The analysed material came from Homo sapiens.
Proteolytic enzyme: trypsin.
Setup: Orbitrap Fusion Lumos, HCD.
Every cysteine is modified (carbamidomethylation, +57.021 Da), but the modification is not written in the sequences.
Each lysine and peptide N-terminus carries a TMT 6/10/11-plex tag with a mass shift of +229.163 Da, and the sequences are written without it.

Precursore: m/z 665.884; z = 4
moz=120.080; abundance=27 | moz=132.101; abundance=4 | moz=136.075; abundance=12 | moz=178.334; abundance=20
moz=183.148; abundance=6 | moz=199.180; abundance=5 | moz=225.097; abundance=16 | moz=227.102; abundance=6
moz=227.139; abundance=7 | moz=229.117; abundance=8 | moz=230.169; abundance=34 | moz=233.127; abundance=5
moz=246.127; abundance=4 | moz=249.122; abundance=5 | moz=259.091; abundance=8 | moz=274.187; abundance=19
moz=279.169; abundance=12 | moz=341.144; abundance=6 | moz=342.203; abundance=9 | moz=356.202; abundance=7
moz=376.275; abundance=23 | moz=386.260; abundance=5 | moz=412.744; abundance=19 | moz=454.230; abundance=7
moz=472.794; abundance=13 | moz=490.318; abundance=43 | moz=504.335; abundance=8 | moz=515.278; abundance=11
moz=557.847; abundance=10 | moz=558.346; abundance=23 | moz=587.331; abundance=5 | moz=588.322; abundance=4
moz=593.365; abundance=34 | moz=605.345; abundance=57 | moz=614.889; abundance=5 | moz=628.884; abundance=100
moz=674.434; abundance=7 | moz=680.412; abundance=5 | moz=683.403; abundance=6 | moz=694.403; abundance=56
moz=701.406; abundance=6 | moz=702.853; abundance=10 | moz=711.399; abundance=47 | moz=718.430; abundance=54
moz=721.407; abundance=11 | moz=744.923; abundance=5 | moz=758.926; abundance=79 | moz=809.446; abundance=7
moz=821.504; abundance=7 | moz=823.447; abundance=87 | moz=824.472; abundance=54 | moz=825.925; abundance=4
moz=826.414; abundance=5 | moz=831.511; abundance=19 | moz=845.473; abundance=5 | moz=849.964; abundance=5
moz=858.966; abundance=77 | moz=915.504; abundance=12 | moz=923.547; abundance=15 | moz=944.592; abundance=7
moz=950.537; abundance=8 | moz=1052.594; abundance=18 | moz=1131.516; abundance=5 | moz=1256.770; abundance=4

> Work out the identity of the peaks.
DL internal at 229.117, intact tag at 230.169, EE internal at 259.091, ILD internal at 342.203, y1 at 376.275, b4++ at 472.794, y2 at 490.318, b6++ at 557.847, y3-H2O at 587.331, y3-NH3 at 588.322, b7++ at 593.365, y3 at 605.345, b8++ at 628.884, b9++ at 694.403, y4-NH3 at 701.406, y4 at 718.430, b10++ at 758.926, b11++ at 823.447, y5 at 831.511, b12-H2O++ at 849.964, b12++ at 858.966, b13++ at 915.504, b8 at 1256.770

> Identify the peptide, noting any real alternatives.
KIEDLGAAMEEALILDNK
Match confidence: 99%

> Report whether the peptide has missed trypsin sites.
Number missed: 1, directly after K1.